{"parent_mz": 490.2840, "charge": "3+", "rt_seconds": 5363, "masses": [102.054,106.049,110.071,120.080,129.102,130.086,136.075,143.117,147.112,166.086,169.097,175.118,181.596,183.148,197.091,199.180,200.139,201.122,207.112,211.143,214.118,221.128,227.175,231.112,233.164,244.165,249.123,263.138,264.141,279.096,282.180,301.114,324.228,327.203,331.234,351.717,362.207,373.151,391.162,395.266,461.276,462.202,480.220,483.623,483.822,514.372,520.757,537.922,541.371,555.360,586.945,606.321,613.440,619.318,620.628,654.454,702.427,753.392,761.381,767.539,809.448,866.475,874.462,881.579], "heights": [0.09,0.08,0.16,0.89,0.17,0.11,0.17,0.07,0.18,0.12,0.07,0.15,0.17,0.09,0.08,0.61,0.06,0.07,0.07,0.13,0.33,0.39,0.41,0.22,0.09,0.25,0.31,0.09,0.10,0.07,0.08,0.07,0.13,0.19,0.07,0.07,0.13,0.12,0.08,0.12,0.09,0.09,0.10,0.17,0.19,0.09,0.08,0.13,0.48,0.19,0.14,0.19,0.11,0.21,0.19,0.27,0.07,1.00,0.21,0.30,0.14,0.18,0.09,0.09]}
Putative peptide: LIPALSLDTSSPVR (probable)
PTMs: none
Elemental formula: C65H113N17O21
Theoretical neutral mass: 1467.8297 Da
Intensity explained: 18%
Cleavages seen: 6 of 13
Source protein: Kinesin-like protein KIF26B (KIF26B, Q2KJY2)
Position in protein: 1948-1961
Precursor neutral mass: 1467.830 Da
Fragment ions: 199.180: a2, 227.175: b2, 221.128: y4-NH3(2+), 761.381: y7, 175.118: y1, 324.228: b3, 395.266: b4, 874.462: y8

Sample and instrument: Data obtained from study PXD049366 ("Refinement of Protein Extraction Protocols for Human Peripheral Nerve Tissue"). Sampled organism(s): Homo sapiens. Sample details: material: sural nerve tissue, fresh frozen; extract: RIPA buffer then 8 M urea, Bullet Blender; dose: 4700 µg tissue. Cleaved with trypsin. Spectra were acquired by HCD fragmentation; the instrument was Orbitrap Eclipse.